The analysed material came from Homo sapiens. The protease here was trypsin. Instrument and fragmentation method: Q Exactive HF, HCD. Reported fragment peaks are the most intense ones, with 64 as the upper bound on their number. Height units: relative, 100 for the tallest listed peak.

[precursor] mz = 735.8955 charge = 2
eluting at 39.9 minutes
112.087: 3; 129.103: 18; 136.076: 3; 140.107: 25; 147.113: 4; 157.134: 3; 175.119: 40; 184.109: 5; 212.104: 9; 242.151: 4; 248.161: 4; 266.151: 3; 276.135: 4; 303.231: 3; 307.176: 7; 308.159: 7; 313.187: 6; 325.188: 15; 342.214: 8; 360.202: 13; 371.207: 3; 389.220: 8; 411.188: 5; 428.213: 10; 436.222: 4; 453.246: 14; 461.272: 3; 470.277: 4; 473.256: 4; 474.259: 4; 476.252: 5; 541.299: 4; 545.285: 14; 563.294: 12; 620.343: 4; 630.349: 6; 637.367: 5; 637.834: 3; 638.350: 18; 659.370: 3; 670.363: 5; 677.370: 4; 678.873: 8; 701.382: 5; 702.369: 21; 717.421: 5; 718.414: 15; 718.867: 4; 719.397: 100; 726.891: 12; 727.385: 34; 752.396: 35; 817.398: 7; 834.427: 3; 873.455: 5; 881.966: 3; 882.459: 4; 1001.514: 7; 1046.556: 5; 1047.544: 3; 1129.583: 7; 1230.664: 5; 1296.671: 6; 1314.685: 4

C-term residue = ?
It is arginine (R).

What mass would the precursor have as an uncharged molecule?
First m/z − 1.00728, then × 2: 1469.776 Da.

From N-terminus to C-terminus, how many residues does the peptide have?
11 residues long.

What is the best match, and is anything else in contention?
NPLQK[Propionyl]DPQYRR - 90%

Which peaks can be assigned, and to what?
{"Imm-R-NH3": 112.09, "Imm-Y": 136.08, "y1+": 175.12, "a2+": 184.11, "b2+": 212.10, "internal LQ": 242.15, "b3-H2O+": 307.18, "b3-NH3+": 308.16, "internal QK[Propionyl]": 313.19, "b3+": 325.19, "y5++": 360.20, "internal QK[Propionyl]D": 428.21, "b4-NH3+": 436.22, "b4+": 453.25, "internal LQK[Propionyl]D": 541.30, "internal PQYR": 545.29, "b5-NH3+": 620.34, "y9++": 630.35, "b5+": 637.37, "internal PLQK[Propionyl]D": 638.35, "y10-NH3++": 670.36, "y10++": 678.87, "y5-NH3+": 702.37, "y5+": 719.40, "prec-H2O++": 726.89, "prec-NH3++": 727.39, "b6+": 752.40, "y6-NH3+": 817.40, "y6+": 834.43, "y7-NH3+": 1001.51, "y8-NH3+": 1129.58, "b10+": 1296.67}

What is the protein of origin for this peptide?
Protein phosphatase 1 regulatory subunit 7 (PPP1R7, Q15435), residues 331 to 341.

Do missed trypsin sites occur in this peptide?
1 found, after R10.

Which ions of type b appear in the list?
b2, b3, b4, b5, b6 and b10.